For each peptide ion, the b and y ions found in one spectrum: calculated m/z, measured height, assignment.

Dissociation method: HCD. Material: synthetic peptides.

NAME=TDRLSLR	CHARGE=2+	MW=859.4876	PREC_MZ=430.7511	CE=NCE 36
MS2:
175.119(100) [y1] 217.082(11) [b2] 288.203(13) [y2] 322.714(23) [y5++] 373.183(15) [b3] 375.235(35) [y3] 380.227(3) [y6++]
END

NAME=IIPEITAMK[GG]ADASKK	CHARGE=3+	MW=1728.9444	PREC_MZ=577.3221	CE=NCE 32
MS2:
147.113(19) [y1] 227.175(36) [b2] 433.277(12) [y4] 496.763(7) [y8++] 532.282(9) [y9++] 548.304(13) [y5] 582.806(13) [y10++] 619.341(27) [y6]
639.348(26) [y11++] 703.869(11) [y12++] 752.395(100) [y13++] 808.937(7) [y14++] 861.479(17) [y7] 992.519(17) [y8] 1063.556(19) [y9] 1164.604(32) [y10]
1277.688(12) [y11]
END

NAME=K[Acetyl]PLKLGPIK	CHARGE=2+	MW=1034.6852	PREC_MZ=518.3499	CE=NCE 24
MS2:
147.113(43) [y1] 260.197(2) [y2] 268.166(18) [b2] 357.250(8) [y3] 381.250(22) [b3] 384.771(3) [y7++] 388.755(2) [b7++] 414.271(13) [y4]
433.297(28) [y8++] 445.297(24) [b8++] 509.345(100) [b4] 527.355(18) [y5] 622.429(10) [b5] 655.450(20) [y6] 679.450(7) [b6] 768.534(36) [y7]
865.587(60) [y8] 889.587(54) [b8]
END

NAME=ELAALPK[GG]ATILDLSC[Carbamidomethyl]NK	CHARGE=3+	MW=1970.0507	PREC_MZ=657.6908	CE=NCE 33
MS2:
147.113(3) [y1] 243.134(14) [b2] 261.156(7) [y2] 314.171(8) [b3] 385.208(8) [b4] 421.186(9) [y3] 498.292(3) [b5] 508.218(19) [y4]
595.345(2) [b6] 621.302(20) [y5] 688.864(3) [y11++] 736.329(30) [y6] 737.390(100) [y12++] 793.932(11) [y13++] 849.413(27) [y7] 962.498(9) [y8]
1063.545(9) [y9] 1134.582(13) [y10] 1376.720(2) [y11] 1473.773(4) [y12]
END

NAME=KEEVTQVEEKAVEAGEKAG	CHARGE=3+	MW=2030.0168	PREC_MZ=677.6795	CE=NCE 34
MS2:
147.076(29) [y2] 258.145(57) [b2] 275.171(100) [y3] 387.187(29) [b3] 404.214(7) [y4] 461.235(29) [y5] 480.261(7) [y10++] 486.256(43) [b4]
532.273(50) [y6] 544.783(7) [y11++] 587.304(43) [b5] 636.328(36) [b11++] 658.838(7) [y13++] 661.315(50) [y7] 685.862(14) [b12++] 715.362(71) [b6]
760.384(43) [y8] 773.391(21) [y15++] 814.430(79) [b7] 831.421(50) [y9] 878.934(14) [b16++] 887.447(14) [y17++] 943.473(50) [b8] 951.968(14) [y18++]
959.516(21) [y10] 1072.516(43) [b9] 1088.558(14) [y11] 1217.601(21) [y12] 1271.648(7) [b11] 1316.669(7) [y13]
END

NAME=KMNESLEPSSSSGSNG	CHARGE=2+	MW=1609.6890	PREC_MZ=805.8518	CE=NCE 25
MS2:
190.082(11) [y2] 260.143(1) [b2] 277.114(4) [y3] 334.136(5) [y4] 421.168(7) [y5] 503.228(5) [b4] 508.200(6) [y6] 590.260(7) [b5]
595.232(4) [y7] 667.798(1) [b13++] 682.264(2) [y8] 703.344(21) [b6] 711.314(4) [b14++] 768.336(3) [b15++] 779.317(86) [y9] 832.387(100) [b7]
908.359(10) [y10] 929.440(3) [b8] 1016.472(4) [b9] 1103.504(9) [b10] 1190.536(6) [b11] 1277.568(4) [b12] 1334.589(3) [b13] 1421.621(5) [b14]
END

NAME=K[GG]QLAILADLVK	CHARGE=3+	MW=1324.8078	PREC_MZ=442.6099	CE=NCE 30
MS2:
147.113(15) [y1] 186.106(1) [b2++] 242.648(4) [b3++] 246.181(18) [y2] 273.168(2) [y5++] 278.166(4) [b4++] 329.710(9) [y6++] 334.708(1) [b5++]
359.265(17) [y3] 371.204(29) [b2] 386.252(4) [y7++] 474.292(31) [y4] 484.288(48) [b3] 545.329(100) [y5] 555.325(92) [b4] 658.413(96) [y6]
668.409(62) [b5] 771.497(38) [y7] 781.493(5) [b6] 842.535(14) [y8] 955.619(4) [y9]
END

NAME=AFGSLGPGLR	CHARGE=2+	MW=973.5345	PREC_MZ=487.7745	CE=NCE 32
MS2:
175.119(11) [y1] 219.113(30) [b2] 276.134(9) [b3] 288.203(1) [y2] 363.166(5) [b4] 442.277(21) [y4] 476.250(1) [b5] 499.299(96) [y5]
612.383(24) [y6] 699.415(19) [y7] 756.436(100) [y8] 903.505(2) [y9]
END

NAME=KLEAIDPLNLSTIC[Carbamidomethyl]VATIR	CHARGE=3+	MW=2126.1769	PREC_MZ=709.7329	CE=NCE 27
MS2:
175.119(18) [y1] 242.186(4) [b2] 288.203(8) [y2] 360.197(11) [y6++] 371.229(5) [b3] 384.219(15) [b7++] 389.251(32) [y3] 416.739(9) [y7++]
440.761(5) [b8++] 442.266(6) [b4] 460.288(41) [y4] 467.263(3) [y8++] 497.782(16) [b9++] 510.779(2) [y9++] 554.324(23) [b10++] 555.350(40) [b5]
559.356(34) [y5] 567.321(1) [y10++] 597.840(5) [b11++] 670.377(43) [b6] 719.387(100) [y6] 729.411(2) [y13++] 767.430(16) [b7] 832.471(33) [y7]
834.455(14) [b15++] 880.514(27) [b8] 933.519(33) [y8] 994.557(43) [b9] 1020.551(36) [y9] 1107.641(8) [b10] 1133.635(5) [y10] 1194.673(4) [b11]
1247.678(3) [y11] 1295.721(2) [b12]
END

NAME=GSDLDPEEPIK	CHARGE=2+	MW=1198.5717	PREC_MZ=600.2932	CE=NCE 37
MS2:
145.061(6) [b2] 147.113(17) [y1] 260.088(31) [b3] 260.197(6) [y2] 356.697(8) [y6++] 357.250(76) [y3] 373.172(3) [b4] 486.292(17) [y4]
488.199(3) [b5] 615.335(6) [y5] 712.388(100) [y6] 827.415(23) [y7] 940.499(6) [y8] 1055.526(3) [y9]
END

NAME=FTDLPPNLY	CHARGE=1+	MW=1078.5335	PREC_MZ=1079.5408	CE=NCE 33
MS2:
364.150(7) [b3] 477.234(1) [b4] 506.261(9) [y4] 574.287(2) [b5] 603.314(100) [y5] 785.383(5) [b7] 898.467(2) [b8]
END

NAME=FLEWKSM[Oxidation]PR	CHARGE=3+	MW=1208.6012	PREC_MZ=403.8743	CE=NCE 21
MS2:
261.160(26) [b2] 272.172(4) [y2] 317.671(7) [y5++] 390.202(3) [b3] 410.710(41) [y6++] 419.207(1) [y3] 475.232(100) [y7++] 506.239(23) [y4]
531.774(78) [y8++] 634.334(12) [y5] 820.413(3) [y6]
END